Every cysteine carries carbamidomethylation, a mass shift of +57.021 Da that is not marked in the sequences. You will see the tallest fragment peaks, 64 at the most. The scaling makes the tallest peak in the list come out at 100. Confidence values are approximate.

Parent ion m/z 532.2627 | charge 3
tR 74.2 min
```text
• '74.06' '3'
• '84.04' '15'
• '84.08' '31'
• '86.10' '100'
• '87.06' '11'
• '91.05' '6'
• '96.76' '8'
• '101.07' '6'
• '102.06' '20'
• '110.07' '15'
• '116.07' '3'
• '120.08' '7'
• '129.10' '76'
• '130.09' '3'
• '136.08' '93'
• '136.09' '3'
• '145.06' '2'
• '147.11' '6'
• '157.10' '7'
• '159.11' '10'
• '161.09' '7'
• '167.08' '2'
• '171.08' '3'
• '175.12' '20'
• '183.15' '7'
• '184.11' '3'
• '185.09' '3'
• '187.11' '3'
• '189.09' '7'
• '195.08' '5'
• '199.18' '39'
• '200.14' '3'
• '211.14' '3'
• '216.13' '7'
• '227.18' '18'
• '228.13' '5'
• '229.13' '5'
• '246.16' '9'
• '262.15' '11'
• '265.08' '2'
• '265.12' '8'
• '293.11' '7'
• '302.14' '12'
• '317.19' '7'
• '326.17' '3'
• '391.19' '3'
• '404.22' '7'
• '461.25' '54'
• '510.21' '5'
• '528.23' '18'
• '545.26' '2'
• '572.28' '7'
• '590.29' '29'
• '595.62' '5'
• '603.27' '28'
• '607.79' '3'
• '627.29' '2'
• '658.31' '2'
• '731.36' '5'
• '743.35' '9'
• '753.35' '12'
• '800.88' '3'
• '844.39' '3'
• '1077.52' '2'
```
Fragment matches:
175.12 → y1
246.16 → y2
317.19 → y3
404.22 → y4
461.25 → y5
590.29 → y6
753.35 → y7
216.13 → b2
157.10 → b3^2
743.35 → b7
229.13 → y2-17
572.28 → y6-18
145.06 → int. GS
183.15 → int. PL-28
211.14 → int. PL
265.12 → int. YE-28
293.11 → int. YE
326.17 → int. PLD
528.23 → int. PLDSD
627.29 → int. PLDSDV
84.04 → imm. E-18
84.08 → imm. K-17
86.10 → imm. L/I
102.06 → imm. E
136.08 → imm. Y
Putative IDs:
1. SKPLDSDVYEGSAAR (0.99)
Elemental formula: C67H107N19O26
Mass error: +1.8 ppm
Explained intensity: 59%
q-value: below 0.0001
Residues the ladder does not order: S1-K2, L4-D7

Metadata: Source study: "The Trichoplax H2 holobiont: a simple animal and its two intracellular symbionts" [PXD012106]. The sample was prepared from Trichoplax sp. H2. Proteins were subjected to digestion with trypsin. How were the spectra acquired? On Q Exactive, using HCD.